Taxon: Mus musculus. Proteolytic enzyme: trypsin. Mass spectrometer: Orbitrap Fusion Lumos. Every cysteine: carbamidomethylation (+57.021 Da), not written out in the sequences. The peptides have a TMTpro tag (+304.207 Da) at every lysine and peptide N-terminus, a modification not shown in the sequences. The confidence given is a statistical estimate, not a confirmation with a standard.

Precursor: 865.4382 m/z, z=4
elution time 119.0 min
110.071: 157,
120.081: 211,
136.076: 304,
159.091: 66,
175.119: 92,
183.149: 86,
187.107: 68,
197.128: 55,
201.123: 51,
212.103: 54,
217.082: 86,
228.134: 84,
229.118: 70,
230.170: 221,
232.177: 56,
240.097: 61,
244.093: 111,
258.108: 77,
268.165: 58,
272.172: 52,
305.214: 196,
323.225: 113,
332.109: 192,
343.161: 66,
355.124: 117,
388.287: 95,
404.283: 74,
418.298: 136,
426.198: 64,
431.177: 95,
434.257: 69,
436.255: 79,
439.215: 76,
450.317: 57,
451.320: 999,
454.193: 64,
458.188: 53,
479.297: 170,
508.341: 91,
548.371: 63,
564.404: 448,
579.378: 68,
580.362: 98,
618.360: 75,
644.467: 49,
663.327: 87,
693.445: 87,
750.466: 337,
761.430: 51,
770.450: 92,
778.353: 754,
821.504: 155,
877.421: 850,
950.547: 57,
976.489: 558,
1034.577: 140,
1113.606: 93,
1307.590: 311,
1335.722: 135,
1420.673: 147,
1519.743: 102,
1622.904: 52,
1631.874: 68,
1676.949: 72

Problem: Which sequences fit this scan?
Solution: ENDDVVSEDLVQQDVQDLYEAGELK
ID confidence: 0.99

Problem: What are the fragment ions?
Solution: 451.320: y1; 877.421: b5; 778.353: b4; 976.489: b6; 564.404: y2; 750.466: y4; 1307.590: b9; 136.076: imm Y; 305.214: tag ion; 332.109: int SED; 821.504: y5; 1420.673: b10; 244.093: int QD; 1519.743: b11; 431.177: int VSED; 1113.606: y7; 663.327: b3; 693.445: y3; 217.082: int SE; 228.134: int VQ; 258.108: int EAG; 229.118: int DL; 434.257: b1; 187.107: int VS; 343.161: int QDV; 240.097: int EAG-18; 950.547: y6; 458.188: int DVQD; 201.123: int DL-28

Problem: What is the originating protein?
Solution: Annexin A6 (Anxa6, P14824), residues 167 to 191 (not unique: other genes encoding it, 1).

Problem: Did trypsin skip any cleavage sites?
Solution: No site was missed.

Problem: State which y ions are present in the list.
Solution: y1, y2, y3, y4, y5, y6 and y7.

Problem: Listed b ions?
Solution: b1, b3, b4, b5, b6, b9, b10 and b11.